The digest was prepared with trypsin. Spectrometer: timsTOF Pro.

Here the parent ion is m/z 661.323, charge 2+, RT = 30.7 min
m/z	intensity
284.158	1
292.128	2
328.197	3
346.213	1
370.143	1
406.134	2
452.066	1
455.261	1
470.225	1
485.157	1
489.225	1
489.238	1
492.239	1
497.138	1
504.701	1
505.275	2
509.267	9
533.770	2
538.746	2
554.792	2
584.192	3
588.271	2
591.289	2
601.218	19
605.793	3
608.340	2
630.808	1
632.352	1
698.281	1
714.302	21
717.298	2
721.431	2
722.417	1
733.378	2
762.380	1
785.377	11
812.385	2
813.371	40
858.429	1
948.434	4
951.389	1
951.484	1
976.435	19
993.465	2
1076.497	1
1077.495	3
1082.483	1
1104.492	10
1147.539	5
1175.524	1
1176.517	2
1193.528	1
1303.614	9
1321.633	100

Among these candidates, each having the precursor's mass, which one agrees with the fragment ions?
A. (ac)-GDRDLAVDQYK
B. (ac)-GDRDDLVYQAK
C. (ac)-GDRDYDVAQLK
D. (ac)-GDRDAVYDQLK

Final answer: B, (ac)-GDRDDLVYQAK. The matched b and y ions number 3 for A, 12 for B, 3 for C and 3 for D.

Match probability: 0.99
Labelled peaks: 292.13: internal YQ | 328.20: y3-H2O+ | 346.21: y3+ | 492.24: y4-NH3+ | 509.27: y4+ | 584.19: b5-NH3+ | 588.27: b10++ | 601.22: b5+ | 608.34: y5+ | 714.30: b6+ | 721.43: y6+ | 785.38: a7+ | 813.37: b7+ | 948.43: a8+ | 951.48: y8+ | 976.44: b8+ | 1076.50: a9+ | 1104.49: b9+ | 1147.54: a10+ | 1175.52: b10+ | 1176.52: b10+ iso1 | 1321.63: p+